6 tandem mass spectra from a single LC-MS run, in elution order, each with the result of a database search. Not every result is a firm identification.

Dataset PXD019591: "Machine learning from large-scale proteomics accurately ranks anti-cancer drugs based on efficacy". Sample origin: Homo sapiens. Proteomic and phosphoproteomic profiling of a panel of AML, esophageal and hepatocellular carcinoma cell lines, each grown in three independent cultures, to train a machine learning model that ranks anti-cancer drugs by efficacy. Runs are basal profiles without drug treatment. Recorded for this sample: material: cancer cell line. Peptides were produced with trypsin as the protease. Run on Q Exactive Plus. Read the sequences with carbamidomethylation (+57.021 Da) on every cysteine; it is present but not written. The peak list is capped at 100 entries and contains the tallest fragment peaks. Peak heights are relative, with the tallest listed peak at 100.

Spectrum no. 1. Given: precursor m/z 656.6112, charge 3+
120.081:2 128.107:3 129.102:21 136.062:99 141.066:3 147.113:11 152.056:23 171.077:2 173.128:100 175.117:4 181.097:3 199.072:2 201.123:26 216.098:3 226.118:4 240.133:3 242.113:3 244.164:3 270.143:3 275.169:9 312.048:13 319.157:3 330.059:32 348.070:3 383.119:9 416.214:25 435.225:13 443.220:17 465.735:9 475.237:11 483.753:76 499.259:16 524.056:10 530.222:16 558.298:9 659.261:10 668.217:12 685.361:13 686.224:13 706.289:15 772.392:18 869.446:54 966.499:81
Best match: SLS[Phospho]STSDDEPPSSVSHGAK
Certainty: 40%
Could also be: SLSS[Phospho]TSDDEPPSSVSHGAK - 25%; SLSSTS[Phospho]DDEPPSSVSHGAK - 20%; SLSST[Phospho]SDDEPPSSVSHGAK - 10%
The doubt is over which residue is modified.
Fragment annotation under the best match:
y1-H2O	129.102
y1	147.113
a2	173.128
b2	201.123
b3-H3PO4	270.143
y3	275.169
y9(2+)	435.225
y10-NH3(2+)	475.237
y10(2+)	483.753
y5	499.259
y7	685.361
y8	772.392
y9	869.446
y10	966.499

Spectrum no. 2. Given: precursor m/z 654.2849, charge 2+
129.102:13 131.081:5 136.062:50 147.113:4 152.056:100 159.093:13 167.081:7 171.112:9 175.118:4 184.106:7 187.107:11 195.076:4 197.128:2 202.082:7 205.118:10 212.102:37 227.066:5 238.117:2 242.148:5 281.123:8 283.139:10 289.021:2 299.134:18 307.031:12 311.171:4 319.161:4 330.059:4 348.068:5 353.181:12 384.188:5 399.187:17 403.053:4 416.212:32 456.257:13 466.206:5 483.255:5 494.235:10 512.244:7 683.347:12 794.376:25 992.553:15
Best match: LGASNS[Phospho]PGQPNSV
Certainty: 95%
Could also be: none in contention
Fragment annotation:
b2	171.112
y2-H2O	187.107
y2	205.118
b3	242.148
internal-PNS-H2O	281.123
internal-PGQ	283.139
internal-PNS	299.134
b4-H2O	311.171
y3	319.161
y4-NH3	399.187
y4	416.212
internal-PGQPN	494.235
b6-H3PO4	512.244
b9-H3PO4	794.376

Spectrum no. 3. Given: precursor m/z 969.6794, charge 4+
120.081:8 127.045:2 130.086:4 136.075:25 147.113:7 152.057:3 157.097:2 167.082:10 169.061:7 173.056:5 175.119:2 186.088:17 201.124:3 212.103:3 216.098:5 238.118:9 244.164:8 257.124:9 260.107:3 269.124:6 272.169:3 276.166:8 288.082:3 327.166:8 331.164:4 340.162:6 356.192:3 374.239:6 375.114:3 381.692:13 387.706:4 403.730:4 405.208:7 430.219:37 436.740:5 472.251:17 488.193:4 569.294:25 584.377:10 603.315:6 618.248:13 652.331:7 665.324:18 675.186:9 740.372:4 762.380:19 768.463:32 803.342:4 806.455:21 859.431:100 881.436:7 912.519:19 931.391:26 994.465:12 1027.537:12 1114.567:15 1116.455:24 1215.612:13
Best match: GQPGNAYDGAGQPSAAYLSMSQGAVANANS[Phospho]TPPPYERT
Certainty: 25%
Could also be: GQPGNAYDGAGQPSAAYLSMSQGAVANANST[Phospho]PPPYERT - 20%; GQPGNAYDGAGQPS[Phospho]AAYLSMSQGAVANANSTPPPYERT - 10%; GQPGNAYDGAGQPSAAYLS[Phospho]MSQGAVANANSTPPPYERT - 10%
The doubt is over which residue is modified.
Fragment annotation under the best match:
immonium Y	136.075
b2-NH3	169.061
internal-DG	173.056
b2	186.088
internal-LS	201.124
internal-SQ	216.098
internal-AGQ	257.124
internal-PGN	269.124
y2	276.166
internal-PSAA	327.166
b4	340.162
internal-QGAV	356.192
y6(2+)	381.692
y3	405.208
y7(2+)	430.219
internal-PSAAYL	603.315
internal-PGNAYD	618.248
y5	665.324
internal-PPPYER	740.372
y6	762.380
y7	859.431
b10	931.391

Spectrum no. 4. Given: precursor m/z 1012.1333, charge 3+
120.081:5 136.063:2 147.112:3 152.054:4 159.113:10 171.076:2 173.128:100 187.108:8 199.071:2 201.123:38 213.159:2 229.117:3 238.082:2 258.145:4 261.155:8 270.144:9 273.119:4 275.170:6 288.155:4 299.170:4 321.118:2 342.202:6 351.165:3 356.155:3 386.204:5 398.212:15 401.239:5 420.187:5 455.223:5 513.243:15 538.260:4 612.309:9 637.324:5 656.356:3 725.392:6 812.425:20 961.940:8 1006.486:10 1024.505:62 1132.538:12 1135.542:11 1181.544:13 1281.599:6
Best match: SIGQSTVIIDLTEDS[Phospho]NEQPDSLVDHNK
Certainty: 60%
Could also be: SIGQSTVIIDLT[Phospho]EDSNEQPDSLVDHNK - 35%
The doubt is over which residue is modified.
Fragment annotation under the best match:
y1	147.112
a2	173.128
b2	201.123
internal-VI	213.159
internal-ID	229.117
b3	258.145
y2	261.155
internal-STV-H2O	270.144
internal-GQS	273.119
internal-STV	288.155
internal-IGQ	299.170
internal-IID	342.202
b4	386.204
y3	398.212
internal-STVI	401.239
b5-H2O	455.223
y4	513.243
y5	612.309
y6	725.392
y7	812.425
y17-H3PO4(2+)	961.940
y9-H2O	1006.486
y9	1024.505
y20-H3PO4(2+)	1132.538
y10-NH3	1135.542
y11	1281.599

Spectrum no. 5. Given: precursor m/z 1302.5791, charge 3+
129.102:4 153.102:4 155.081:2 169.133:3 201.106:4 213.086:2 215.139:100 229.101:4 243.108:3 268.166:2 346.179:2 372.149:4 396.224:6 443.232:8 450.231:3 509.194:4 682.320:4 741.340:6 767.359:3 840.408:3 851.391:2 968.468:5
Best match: QNEPGLQTEDVQKPPLQMDNSVFLDDDS[Phospho]NQPMPV
Certainty: 30%
Could also be: QNEPGLQTEDVQKPPLQMDNS[Phospho]VFLDDDSNQPMPV - 25%
The doubt is over which residue is modified.
Fragment annotation under the best match:
internal-PG	155.081
internal-PM-CO	201.106
y2	215.139
internal-PM	229.101
b2	243.108
internal-PGL	268.166
y3	346.179
b3	372.149
internal-PGLQ	396.224
y4	443.232
b5-NH3	509.194
internal-PPLQMD	682.320
b7	767.359
b8-NH3	851.391

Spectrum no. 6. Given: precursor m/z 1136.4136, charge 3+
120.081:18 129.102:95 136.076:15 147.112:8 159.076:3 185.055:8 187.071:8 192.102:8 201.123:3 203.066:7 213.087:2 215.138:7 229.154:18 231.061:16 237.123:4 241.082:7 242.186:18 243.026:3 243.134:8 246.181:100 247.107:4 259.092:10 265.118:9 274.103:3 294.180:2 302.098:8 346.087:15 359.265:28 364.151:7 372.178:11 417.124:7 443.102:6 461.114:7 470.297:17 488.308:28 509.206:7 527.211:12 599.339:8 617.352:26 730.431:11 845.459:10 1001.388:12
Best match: YTFDFS[Phospho]EEEDDDADDDDDDNNDLEELKV
Certainty: 90%
Could also be: none in contention
Fragment annotation:
immonium F	120.081
immonium Y	136.076
internal-DA-CO	159.076
internal-DA	187.071
internal-DD-CO	203.066
internal-LE-CO	215.138
y2-NH3	229.154
internal-DD	231.061
a2	237.123
internal-EE-H2O	241.082
internal-LK	242.186
internal-LE	243.134
y2	246.181
b2-H2O	247.107
internal-EE	259.092
b2	265.118
internal-DDA	302.098
internal-DDD	346.087
y3	359.265
internal-TFD	364.151
internal-LEE	372.178
internal-DDDA	417.124
internal-DDDD	461.114
y4-H2O	470.297
y4	488.308
b4-H2O	509.206
b4	527.211
y5-H2O	599.339
y5	617.352
y6	730.431
y7	845.459
b8-H3PO4	1001.388